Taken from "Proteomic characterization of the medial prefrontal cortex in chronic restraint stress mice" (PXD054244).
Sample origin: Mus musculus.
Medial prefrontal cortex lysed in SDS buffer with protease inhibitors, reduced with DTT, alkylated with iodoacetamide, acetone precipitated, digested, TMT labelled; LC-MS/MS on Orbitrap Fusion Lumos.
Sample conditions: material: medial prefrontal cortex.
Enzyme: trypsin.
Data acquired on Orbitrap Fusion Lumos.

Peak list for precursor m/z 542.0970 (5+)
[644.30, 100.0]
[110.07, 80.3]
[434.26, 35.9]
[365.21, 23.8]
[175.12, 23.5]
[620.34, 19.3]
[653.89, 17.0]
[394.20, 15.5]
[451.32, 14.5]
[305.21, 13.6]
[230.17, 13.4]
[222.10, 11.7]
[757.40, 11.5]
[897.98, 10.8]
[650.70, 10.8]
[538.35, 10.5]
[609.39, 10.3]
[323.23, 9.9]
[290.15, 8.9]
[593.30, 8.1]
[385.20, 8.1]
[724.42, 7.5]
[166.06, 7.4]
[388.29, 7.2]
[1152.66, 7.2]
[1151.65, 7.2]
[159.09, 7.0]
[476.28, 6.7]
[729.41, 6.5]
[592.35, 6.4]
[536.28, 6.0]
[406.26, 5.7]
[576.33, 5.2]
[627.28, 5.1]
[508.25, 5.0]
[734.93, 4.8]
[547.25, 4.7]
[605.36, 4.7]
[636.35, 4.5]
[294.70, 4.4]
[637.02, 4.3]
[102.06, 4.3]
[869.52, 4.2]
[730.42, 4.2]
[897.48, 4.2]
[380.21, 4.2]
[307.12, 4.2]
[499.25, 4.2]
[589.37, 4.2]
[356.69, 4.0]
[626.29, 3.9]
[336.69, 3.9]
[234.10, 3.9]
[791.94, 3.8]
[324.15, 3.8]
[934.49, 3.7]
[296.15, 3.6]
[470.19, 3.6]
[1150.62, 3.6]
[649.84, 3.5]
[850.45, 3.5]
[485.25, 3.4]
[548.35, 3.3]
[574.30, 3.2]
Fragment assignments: {"175.12": "y1", "290.15": "y2", "547.25": "y5", "644.30": "y6", "650.70": "y12+++", "434.26": "b1", "620.34": "b2", "757.40": "b3", "485.25": "b5++", "626.29": "y6-H2O", "627.28": "y6-NH3", "406.26": "a1", "592.35": "a2", "729.41": "a3", "296.15": "internal WH-CO", "324.15": "internal WH", "470.19": "internal PGAED", "102.06": "immonium E", "110.07": "immonium H", "159.09": "immonium W", "305.21": "whole tag"}
First choice: [TMTpro]-EWHPDK[TMTpro]NK[TMTpro]DPGAEDR
Chance of being right: 0.99
PTMs: a TMTpro tag on the N-terminus, a TMTpro tag on K6 and a TMTpro tag on K8 | Formula: C100[13C]21H187N27[15N]6O36 | Intensity explained: 55% | Bonds covered: 8 of 14 | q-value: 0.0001 | Protein match: DnaJ homolog subfamily C member 16 (Dnajc16, Q80TN4) | Residues: 55-69 | Order not fixed by the main ion series: P4-D5, K6-D9, G11-E13